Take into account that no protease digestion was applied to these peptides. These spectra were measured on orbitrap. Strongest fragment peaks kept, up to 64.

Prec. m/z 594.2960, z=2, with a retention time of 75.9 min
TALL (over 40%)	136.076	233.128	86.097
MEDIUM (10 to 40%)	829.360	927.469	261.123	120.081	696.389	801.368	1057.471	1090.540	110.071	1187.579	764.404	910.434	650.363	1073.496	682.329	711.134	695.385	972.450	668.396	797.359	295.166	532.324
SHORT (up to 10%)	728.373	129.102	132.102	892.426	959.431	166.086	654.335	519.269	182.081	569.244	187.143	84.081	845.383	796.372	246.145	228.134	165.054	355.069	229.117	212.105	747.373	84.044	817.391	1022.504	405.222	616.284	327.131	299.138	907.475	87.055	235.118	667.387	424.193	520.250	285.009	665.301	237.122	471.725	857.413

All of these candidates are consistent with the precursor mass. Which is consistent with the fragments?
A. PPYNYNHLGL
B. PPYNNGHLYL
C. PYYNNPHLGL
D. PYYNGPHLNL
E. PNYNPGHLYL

PYYNGPHLNL, choice D.

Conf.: 99%
Explained peaks: 132.102 y1; 246.145 y2; 650.363 y6; 764.404 y7; 927.469 y8; 1090.540 y9; 261.123 b2; 424.193 b3; 829.360 b7; 471.725 b8^2; 228.134 y2-H2O; 229.117 y2-NH3; 747.373 y7-NH3; 910.434 y8-NH3; 1073.496 y9-NH3; 233.128 a2; 801.368 a7; 1187.579 p; 235.118 internal PH; 299.138 internal YY-CO; 327.131 internal YY; 405.222 internal GPHL; 86.097 imm. L/I; 87.055 imm. N; 110.071 imm. H; 136.076 imm. Y